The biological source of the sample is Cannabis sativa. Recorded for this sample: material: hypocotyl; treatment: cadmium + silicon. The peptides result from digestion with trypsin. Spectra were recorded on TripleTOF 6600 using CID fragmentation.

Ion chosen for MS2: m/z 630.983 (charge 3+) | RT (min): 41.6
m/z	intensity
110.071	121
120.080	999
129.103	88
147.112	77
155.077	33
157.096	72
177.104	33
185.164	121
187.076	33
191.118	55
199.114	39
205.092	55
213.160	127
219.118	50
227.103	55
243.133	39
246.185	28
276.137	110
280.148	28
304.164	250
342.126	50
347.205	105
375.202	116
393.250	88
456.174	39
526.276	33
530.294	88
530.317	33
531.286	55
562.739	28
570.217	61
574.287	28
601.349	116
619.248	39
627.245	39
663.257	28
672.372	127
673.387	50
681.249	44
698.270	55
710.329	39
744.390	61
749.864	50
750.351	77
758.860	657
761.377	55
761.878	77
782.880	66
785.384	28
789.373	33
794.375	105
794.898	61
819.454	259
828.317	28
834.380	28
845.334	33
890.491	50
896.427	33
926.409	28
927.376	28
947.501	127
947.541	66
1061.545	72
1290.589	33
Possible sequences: {"VGFAPEDNNGAFAAHFVK": "high, 99%"}
Mods: none | Elemental formula: C87H123N23O25 | Monoisotopic mass: 1889.9060 Da | Intensity explained: 71% | Cleavages seen: 15 of 17 | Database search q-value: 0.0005 | Residues the ladder does not order: E6-N8
Fragment assignments:
147.112,y1 +K
246.185,y2 +V
393.250,y3 +F
530.317,y4 +H
601.349,y5 +A
672.372,y6 +A
819.454,y7 +F
890.491,y8 +A
947.501,y9 +G
1061.545,y10 +N
531.286,y10^2
710.329,y13^2 +EDN
758.860,y14^2 +P
794.375,y15^2 +A
896.427,y17^2 +GF
157.096,b2 +VG
304.164,b3 +F
375.202,b4 +A
1290.589,b13
749.864,y14-H2O^2
750.351,y14-NH3^2
785.384,y15-H2O^2
926.409,b9-H2O
927.376,b9-NH3
129.103,a2
347.205,a4
227.103,PE internal
342.126,PED internal
456.174,PEDN internal
570.217,PEDNN internal
110.071,immonium H
120.080,immonium F